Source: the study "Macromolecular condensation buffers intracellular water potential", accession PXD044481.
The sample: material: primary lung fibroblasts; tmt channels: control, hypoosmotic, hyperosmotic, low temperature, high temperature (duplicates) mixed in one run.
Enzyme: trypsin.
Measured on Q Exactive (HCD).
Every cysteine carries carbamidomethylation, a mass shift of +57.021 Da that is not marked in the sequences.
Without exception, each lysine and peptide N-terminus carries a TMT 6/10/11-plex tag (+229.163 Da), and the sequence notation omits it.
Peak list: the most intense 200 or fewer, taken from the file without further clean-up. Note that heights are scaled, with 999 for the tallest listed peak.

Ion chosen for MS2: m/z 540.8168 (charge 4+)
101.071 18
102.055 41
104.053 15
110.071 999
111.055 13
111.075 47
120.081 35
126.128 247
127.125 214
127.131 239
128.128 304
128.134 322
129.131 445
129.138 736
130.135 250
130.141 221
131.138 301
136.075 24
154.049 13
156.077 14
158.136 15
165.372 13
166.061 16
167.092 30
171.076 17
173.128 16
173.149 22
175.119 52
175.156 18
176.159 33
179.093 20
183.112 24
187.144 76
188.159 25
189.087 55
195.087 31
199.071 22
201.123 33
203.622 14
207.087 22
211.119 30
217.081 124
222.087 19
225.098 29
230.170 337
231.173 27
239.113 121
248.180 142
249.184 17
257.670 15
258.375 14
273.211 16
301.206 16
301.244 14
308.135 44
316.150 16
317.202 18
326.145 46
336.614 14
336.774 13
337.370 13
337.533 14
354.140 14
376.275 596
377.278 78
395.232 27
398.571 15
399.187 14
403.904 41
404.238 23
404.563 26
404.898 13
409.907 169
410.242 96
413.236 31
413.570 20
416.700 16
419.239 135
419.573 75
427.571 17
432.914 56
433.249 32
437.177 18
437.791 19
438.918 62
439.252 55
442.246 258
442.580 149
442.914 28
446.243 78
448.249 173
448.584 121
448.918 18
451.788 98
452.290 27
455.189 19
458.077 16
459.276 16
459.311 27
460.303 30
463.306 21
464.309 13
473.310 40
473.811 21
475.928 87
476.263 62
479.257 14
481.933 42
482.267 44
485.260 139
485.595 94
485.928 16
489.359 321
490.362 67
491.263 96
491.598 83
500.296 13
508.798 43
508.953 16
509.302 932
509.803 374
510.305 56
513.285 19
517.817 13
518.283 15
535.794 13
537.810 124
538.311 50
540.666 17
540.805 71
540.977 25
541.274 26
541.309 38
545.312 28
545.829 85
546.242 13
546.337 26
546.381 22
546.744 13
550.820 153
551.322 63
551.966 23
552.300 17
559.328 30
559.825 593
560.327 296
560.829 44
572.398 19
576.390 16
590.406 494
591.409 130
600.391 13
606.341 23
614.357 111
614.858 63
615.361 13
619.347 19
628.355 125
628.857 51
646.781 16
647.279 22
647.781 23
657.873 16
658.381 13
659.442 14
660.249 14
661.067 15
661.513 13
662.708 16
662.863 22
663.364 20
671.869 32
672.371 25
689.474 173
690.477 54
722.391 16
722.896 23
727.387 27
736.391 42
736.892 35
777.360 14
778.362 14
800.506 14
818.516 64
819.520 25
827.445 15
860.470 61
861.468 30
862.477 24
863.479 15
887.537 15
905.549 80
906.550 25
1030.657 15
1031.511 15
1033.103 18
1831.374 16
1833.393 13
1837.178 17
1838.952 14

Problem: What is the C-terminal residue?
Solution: Lysine, i.e. K.

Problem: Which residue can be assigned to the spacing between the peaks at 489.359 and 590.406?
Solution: The match is threonine (T): gap 101.047, residue mass 101.048.

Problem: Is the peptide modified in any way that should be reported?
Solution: No, none.

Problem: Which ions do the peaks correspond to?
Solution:
m/z 376.275: y1+
m/z 489.359: y2+
m/z 590.406: y3+
m/z 689.474: y4+
m/z 818.516: y5+
m/z 905.549: y6+
m/z 317.202: b1+
m/z 446.243: b2+
m/z 545.312: b3+
m/z 451.788: b4++
m/z 509.302: b5++
m/z 559.825: b6++
m/z 628.355: b7++
m/z 419.239: b7+++
m/z 671.869: b8++
m/z 448.249: b8+++
m/z 736.391: b9++
m/z 491.263: b9+++
m/z 572.398: y3-H2O+
m/z 800.506: y5-H2O+
m/z 887.537: y6-H2O+
m/z 500.296: b5-H2O++
m/z 550.820: b6-H2O++
m/z 619.347: b7-H2O++
m/z 662.863: b8-H2O++
m/z 727.387: b9-H2O++
m/z 827.445: b11-H2O++
m/z 173.128: internal-VT-CO
m/z 183.112: internal-VT-H2O
m/z 189.087: internal-DT-CO
m/z 199.071: internal-DT-H2O
m/z 201.123: internal-VT
m/z 207.087: internal-HS-H2O
m/z 211.119: internal-TH-CO
m/z 217.081: internal-DT
m/z 225.098: internal-HS
m/z 239.113: internal-TH
m/z 308.135: internal-THS-H2O
m/z 316.150: internal-SEV
m/z 326.145: internal-THS
m/z 354.140: internal-DTH
m/z 455.189: internal-THSE
m/z 102.055: immonium E
m/z 110.071: immonium H
m/z 230.170: cleaved tag
m/z 126.128: reporter
m/z 127.125: reporter
m/z 127.131: reporter
m/z 128.128: reporter
m/z 128.134: reporter
m/z 129.131: reporter
m/z 129.138: reporter
m/z 130.135: reporter
m/z 130.141: reporter
m/z 131.138: reporter
m/z 111.075: immonium H 13C
m/z 231.173: cleaved tag 13C
m/z 377.278: y1+ 13C
m/z 419.573: b7+++ 13C
m/z 448.584: b8+++ 13C
m/z 448.918: b8+++ 13C2
m/z 452.290: b4++ 13C
m/z 490.362: y2+ 13C
m/z 491.598: b9+++ 13C
m/z 509.803: b5++ 13C
m/z 510.305: b5++ 13C2
m/z 551.322: b6-H2O++ 13C
m/z 560.327: b6++ 13C
m/z 560.829: b6++ 13C2
m/z 591.409: y3+ 13C
m/z 628.857: b7++ 13C
m/z 663.364: b8-H2O++ 13C
m/z 672.371: b8++ 13C
m/z 690.477: y4+ 13C
m/z 736.892: b9++ 13C
m/z 819.520: y5+ 13C
m/z 906.550: y6+ 13C

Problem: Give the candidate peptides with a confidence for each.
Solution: SEVKDTHSEVTLK
Conf.: 0.99

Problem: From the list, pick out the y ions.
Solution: y1, y2, y3, y4, y5 and y6.

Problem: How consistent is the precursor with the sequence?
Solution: A theoretical m/z of 540.8174 puts the error at -1.2 ppm.